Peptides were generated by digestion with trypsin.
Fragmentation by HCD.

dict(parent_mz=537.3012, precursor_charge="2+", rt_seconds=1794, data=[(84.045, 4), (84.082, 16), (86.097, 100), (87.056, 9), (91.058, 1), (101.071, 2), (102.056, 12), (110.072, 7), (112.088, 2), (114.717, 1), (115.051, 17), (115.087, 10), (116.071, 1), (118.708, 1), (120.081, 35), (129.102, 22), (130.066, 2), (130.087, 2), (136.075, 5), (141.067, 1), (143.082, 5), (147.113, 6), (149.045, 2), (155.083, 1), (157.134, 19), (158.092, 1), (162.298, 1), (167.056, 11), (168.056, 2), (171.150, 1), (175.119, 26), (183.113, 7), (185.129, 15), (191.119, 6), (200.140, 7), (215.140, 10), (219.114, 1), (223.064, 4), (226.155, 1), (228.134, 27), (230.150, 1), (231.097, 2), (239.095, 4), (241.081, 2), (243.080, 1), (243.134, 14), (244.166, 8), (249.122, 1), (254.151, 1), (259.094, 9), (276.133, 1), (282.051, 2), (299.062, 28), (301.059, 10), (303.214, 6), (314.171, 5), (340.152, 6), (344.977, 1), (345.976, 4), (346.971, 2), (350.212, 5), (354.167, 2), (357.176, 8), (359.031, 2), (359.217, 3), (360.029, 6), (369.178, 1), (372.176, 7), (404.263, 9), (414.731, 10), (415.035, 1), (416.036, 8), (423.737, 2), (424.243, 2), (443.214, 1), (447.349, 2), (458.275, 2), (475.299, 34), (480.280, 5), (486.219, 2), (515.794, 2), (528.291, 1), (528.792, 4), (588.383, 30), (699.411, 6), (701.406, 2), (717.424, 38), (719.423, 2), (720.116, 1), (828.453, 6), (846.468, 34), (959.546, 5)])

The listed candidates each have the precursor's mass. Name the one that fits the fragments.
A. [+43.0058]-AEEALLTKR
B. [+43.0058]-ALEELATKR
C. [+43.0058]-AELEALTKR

B.

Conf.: firm
Explained peaks: 175.12: y1 | 303.21: y2 | 404.26: y3 | 475.30: y4 | 588.38: y5 | 717.42: y6 | 359.22: y6(2+) | 846.47: y7 | 423.74: y7(2+) | 959.55: y8 | 480.28: y8(2+) | 115.05: b1 | 228.13: b2 | 357.18: b3 | 486.22: b4 | 158.09: y1-NH3 | 458.28: y4-NH3 | 699.41: y6-H2O | 350.21: y6-H2O(2+) | 828.45: y7-H2O | 414.73: y7-H2O(2+) | 87.06: a1 | 200.14: a2 | 528.29: precursor-H2O(2+) | 528.79: precursor-NH3(2+) | 157.13: int LA-CO | 185.13: int LA | 215.14: int LE-CO | 230.15: int TK | 231.10: int EE-CO | 241.08: int EE-H2O | 243.13: int LE | 259.09: int EE | 314.17: int ELA | 354.17: int LEE-H2O | 372.18: int LEE | 443.21: int EELA | 84.05: immonium E-H2O | 84.08: immonium K-NH3 | 86.10: immonium L/I | 102.06: immonium E | 112.09: immonium R-NH3